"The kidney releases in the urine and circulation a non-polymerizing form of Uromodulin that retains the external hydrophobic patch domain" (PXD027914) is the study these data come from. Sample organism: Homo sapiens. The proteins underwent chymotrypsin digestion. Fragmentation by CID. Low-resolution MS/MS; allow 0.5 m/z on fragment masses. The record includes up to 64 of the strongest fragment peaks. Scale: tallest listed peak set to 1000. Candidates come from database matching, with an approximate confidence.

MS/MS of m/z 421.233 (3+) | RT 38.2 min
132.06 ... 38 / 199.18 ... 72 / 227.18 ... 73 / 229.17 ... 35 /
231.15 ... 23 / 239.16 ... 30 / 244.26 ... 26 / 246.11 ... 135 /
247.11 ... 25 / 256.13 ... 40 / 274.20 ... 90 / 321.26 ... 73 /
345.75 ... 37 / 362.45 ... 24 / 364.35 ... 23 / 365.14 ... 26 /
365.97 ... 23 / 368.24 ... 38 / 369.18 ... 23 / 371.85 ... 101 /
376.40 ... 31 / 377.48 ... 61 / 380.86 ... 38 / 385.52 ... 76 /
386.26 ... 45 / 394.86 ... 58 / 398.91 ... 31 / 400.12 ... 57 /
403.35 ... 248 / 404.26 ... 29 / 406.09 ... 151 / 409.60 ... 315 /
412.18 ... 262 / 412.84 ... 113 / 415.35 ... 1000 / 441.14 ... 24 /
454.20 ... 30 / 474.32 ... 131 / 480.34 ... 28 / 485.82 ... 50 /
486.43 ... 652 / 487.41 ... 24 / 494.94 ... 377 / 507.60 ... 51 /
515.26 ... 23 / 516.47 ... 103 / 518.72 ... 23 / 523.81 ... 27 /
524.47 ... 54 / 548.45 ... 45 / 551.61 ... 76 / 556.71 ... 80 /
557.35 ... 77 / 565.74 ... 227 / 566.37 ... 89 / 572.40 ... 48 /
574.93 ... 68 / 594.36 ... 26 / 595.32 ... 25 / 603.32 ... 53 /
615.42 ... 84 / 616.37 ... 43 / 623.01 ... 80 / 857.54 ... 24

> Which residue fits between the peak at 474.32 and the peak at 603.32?
The gap is 129.00, which matches glutamate (E), residue mass 129.04.

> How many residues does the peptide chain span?
Residue count: 11.

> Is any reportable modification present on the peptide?
Yes. Reportable: carbamidomethylation on C1.

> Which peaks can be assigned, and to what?
132.06 y1 +L, 231.15 y2 +V, 474.32 y4 +DK, 603.32 y5 +E, 345.75 y6^2 +S, 494.94 y9^2 +KLG, 274.20 b2 +C[+57.0215]I, 515.26 b4 +KL, 572.40 b5 +G, 516.47 b9^2, 565.74 b10^2 +V, 256.13 b2-H2O, 246.11 a2, 415.35 precursor-H2O^3

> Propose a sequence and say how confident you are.
C[+57.0215]IKLGSEDKVL [very strong]

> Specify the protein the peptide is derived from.
Retinoic acid receptor responder protein 2 (RARRES2, Q99969), residues 101 to 111.